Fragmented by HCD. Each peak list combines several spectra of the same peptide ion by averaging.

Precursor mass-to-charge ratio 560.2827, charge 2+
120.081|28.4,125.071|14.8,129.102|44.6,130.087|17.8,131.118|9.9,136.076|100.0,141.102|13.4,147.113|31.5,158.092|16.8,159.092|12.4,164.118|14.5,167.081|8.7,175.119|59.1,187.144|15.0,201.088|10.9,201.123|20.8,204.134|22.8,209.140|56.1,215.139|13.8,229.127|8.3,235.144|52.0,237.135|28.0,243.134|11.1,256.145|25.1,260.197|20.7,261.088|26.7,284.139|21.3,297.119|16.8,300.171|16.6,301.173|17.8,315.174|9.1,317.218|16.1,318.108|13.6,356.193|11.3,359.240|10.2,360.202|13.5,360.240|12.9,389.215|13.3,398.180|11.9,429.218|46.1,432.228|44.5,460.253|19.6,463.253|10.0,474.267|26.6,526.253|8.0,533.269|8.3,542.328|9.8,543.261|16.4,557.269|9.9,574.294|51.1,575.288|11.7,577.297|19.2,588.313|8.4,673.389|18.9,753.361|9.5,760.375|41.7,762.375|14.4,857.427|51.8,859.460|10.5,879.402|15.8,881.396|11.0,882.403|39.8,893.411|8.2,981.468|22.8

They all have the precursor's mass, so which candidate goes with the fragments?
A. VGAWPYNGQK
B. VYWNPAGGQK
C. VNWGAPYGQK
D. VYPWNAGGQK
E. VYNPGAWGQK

Answer: D

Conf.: secure
Fragment matches: Imm-Y at 136.076, a2 at 235.144, y8 at 857.427, y6 at 574.294, y8²⁺ at 429.218, y1-H2O at 129.102, y7 at 760.375, y1 at 147.113, y5 at 460.253, y1-NH3 at 130.087, y4 at 389.215, Imm-W at 159.092, int(PWN) at 398.180, y6 isotope at 575.288, y6-NH3 at 557.269